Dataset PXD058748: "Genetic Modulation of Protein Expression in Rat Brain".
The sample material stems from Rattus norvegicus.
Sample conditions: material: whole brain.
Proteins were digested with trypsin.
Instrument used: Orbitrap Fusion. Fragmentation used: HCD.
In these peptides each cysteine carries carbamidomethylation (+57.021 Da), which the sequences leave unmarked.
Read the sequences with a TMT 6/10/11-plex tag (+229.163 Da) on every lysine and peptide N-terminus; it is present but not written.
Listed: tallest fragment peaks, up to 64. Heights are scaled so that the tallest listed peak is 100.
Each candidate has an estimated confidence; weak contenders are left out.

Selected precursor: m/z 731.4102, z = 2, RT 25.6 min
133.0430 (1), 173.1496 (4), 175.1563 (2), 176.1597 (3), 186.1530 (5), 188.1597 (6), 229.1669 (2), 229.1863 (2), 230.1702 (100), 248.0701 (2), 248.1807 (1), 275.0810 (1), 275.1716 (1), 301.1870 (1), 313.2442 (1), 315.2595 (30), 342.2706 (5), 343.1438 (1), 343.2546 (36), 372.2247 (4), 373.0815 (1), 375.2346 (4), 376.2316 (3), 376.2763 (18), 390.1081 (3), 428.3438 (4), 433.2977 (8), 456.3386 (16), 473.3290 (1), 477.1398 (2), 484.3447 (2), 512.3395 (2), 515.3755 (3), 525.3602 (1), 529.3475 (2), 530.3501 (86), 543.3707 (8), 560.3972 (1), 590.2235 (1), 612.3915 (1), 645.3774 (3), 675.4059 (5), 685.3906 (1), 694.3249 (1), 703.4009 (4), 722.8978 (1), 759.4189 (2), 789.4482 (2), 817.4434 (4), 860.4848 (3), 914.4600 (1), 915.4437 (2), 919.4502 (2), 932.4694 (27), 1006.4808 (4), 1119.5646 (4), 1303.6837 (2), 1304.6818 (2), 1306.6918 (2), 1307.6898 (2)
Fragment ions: {"376.2763": "y1 +K", "433.2977": "y2 +G", "530.3501": "y3 +P", "645.3774": "y4 +D", "759.4189": "y5 +N", "919.4502": "y6 +C", "1006.4808": "y7 +S", "1119.5646": "y8 +L", "343.2546": "b1 +I", "456.3386": "b2 +L", "543.3707": "b3 +S", "703.4009": "b4 +C", "817.4434": "b5 +N", "932.4694": "b6 +D", "512.3395": "y3-H2O", "525.3602": "b3-H2O", "685.3906": "b4-H2O", "914.4600": "b6-H2O", "915.4437": "b6-NH3", "315.2595": "a1", "428.3438": "a2", "515.3755": "a3", "675.4059": "a4", "789.4482": "a5", "722.8978": "precursor-NH3^2+", "248.0701": "internal-SC", "275.0810": "internal-CN", "390.1081": "internal-CND", "477.1398": "internal-SCND", "133.0430": "imm C(cam)", "230.1702": "tag ion"}
Call: ILSCNDPGK, 99%
PTMs: only the fixed ones
Elemental formula: C57[13C]8H110N14[15N]2O19S
Calculated mass: 1460.8063 Da
Matched intensity: 85%
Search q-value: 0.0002
Organism: Rattus norvegicus